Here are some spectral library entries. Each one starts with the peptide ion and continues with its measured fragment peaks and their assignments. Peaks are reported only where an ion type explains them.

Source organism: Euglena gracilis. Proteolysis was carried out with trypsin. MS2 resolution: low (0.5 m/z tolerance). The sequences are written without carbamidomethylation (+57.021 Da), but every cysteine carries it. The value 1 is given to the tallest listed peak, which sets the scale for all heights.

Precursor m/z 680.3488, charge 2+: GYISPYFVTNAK
Mz:334.14, relInt:0.16, ion:b3;
Mz:416.18, relInt:0.12, ion:y4-NH3;
Mz:421.18, relInt:0.31, ion:b4;
Mz:433.21, relInt:0.11, ion:y4;
Mz:470.22, relInt:0.49, ion:y8++;
Mz:513.74, relInt:0.22, ion:y9++;
Mz:532.28, relInt:0.20, ion:y5;
Mz:533.27, relInt:0.08, ion:y5 isotope;
Mz:842.42, relInt:0.10, ion:y7;
Mz:939.48, relInt:0.95, ion:y8;
Mz:1026.51, relInt:1.00, ion:y9;
Mz:1027.52, relInt:0.54, ion:y9 isotope
Confidence: almost certain, 98%

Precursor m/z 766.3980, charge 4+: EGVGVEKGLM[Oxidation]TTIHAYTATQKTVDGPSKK
Mz:516.29, relInt:0.45, ion:y5;
Mz:762.63, relInt:1.00, ion:y14++;
Mz:778.71, relInt:0.53, ion:b22+++;
Mz:831.45, relInt:0.36, ion:y8;
Mz:866.92, relInt:0.53, ion:y16++;
Mz:973.48, relInt:0.29, ion:y18++
Confidence: almost certain, 99%

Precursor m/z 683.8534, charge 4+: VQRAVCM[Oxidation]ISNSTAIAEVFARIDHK
Mz:431.18, relInt:0.27, ion:b7++;
Mz:455.24, relInt:0.24, ion:b4;
Mz:487.72, relInt:0.25, ion:b8++;
Mz:531.23, relInt:0.25, ion:b9++;
Mz:554.31, relInt:0.34, ion:b5;
Mz:685.86, relInt:0.35, ion:y12++;
Mz:714.35, relInt:0.20, ion:b6;
Mz:735.89, relInt:0.31, ion:y13++;
Mz:779.91, relInt:0.73, ion:y14++;
Mz:836.43, relInt:0.80, ion:y15++;
Mz:861.39, relInt:0.39, ion:b7;
Mz:880.44, relInt:1.00, ion:y16++;
Mz:974.48, relInt:0.22, ion:b8
Confidence: almost certain, 99%

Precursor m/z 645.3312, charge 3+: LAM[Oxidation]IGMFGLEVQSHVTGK
Mz:305.15, relInt:0.15, ion:y3;
Mz:332.13, relInt:0.55, ion:b3;
Mz:445.22, relInt:0.09, ion:b4;
Mz:540.27, relInt:0.09, ion:b10++ or y10-H2O++;
Mz:577.79, relInt:0.14, ion:y11++;
Mz:628.31, relInt:0.11, ion:y6;
Mz:633.30, relInt:0.13, ion:b6;
Mz:639.66, relInt:0.12, ion:precursor-H2O+++;
Mz:651.32, relInt:0.09, ion:y12++;
Mz:745.86, relInt:1.00, ion:y14++;
Mz:756.38, relInt:0.32, ion:y7;
Mz:801.90, relInt:0.57, ion:y15++;
Mz:837.38, relInt:0.14, ion:b8;
Mz:866.41, relInt:0.08, ion:b16++ or y16-H2O++;
Mz:875.42, relInt:0.90, ion:y16++;
Mz:984.49, relInt:0.13, ion:y9;
Mz:985.51, relInt:0.10, ion:y9 isotope;
Mz:1097.57, relInt:0.12, ion:y10
Confidence: almost certain, 99%